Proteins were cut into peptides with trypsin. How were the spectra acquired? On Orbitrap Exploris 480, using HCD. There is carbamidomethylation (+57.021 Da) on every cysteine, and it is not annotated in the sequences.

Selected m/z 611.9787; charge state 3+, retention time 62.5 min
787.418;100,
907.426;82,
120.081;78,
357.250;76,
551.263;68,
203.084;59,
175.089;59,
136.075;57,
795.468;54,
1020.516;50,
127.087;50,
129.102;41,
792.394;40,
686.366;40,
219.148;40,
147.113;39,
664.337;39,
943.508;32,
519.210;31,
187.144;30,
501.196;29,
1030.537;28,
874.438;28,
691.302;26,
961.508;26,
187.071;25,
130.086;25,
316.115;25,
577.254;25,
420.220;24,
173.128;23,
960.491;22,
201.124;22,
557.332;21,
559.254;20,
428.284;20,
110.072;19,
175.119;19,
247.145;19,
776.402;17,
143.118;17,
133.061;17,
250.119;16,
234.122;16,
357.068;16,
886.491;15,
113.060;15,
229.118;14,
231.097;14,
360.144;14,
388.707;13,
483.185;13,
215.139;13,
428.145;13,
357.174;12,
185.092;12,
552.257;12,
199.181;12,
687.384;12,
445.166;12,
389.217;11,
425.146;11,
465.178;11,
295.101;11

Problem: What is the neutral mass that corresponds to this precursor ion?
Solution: Taking the proton mass 1.00728 off the m/z and then multiplying by 3 gives 1832.914 Da.

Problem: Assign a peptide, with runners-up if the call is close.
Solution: VFSNGADLSGVTEEAPLK
Certainty: 99%

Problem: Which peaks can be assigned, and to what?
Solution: 147.113 = y1 +K, 357.250 = y3 +PL, 428.284 = y4 +A, 557.332 = y5 +E, 686.366 = y6 +E, 787.418 = y7 +T, 886.491 = y8 +V, 943.508 = y9 +G, 1030.537 = y10 +S, 247.145 = b2 +VF, 691.302 = b7, 129.102 = y1-H2O, 130.086 = y1-NH3, 559.254 = b6-NH3, 219.148 = a2, 357.174 = internal-GADL, 120.081 = F immonium

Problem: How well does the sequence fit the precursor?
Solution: The theoretical m/z is 611.9791, which gives an error of -0.7 ppm.